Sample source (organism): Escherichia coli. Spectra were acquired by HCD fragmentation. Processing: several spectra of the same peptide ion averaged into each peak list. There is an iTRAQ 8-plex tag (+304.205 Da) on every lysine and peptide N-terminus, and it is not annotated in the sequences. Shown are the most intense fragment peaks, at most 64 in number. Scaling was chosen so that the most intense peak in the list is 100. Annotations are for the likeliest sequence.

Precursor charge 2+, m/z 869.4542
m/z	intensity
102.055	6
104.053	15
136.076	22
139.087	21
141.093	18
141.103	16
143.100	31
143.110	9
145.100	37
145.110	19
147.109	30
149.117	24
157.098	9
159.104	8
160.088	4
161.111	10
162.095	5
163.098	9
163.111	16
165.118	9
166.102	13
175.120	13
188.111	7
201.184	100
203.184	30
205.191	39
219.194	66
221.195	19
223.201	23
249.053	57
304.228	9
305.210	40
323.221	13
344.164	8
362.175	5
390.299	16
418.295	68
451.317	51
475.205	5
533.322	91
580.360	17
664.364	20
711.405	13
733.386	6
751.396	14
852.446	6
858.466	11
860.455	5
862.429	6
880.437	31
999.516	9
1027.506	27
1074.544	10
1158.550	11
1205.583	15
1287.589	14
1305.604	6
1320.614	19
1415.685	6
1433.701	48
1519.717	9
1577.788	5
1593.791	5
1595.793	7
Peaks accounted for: [(451.317, "y1"), (580.360, "y2"), (711.405, "y3"), (858.466, "y4"), (1074.544, "y6"), (1205.583, "y7"), (1320.614, "y8"), (418.295, "b1"), (533.322, "b2"), (664.364, "b3"), (751.396, "b4"), (880.437, "b5"), (1027.506, "b6"), (1158.550, "b7"), (1287.589, "b8"), (733.386, "b4-18"), (862.429, "b5-18"), (390.299, "a1"), (852.446, "a5"), (999.516, "a6"), (860.455, "prec-18^2"), (102.055, "imm(E)"), (104.053, "imm(M)"), (305.210, "tag ion")]
Peptide candidates:
1. IDMSEFMEK (99%)
Mods: only the fixed ones | Chemical formula: C62[13C]14H124N16[15N]2O23S2 | Theoretical neutral mass: 1736.8939 Da | Intensity explained: 40% | Cleavages seen: 8 of 8 | Protein's organism: Escherichia coli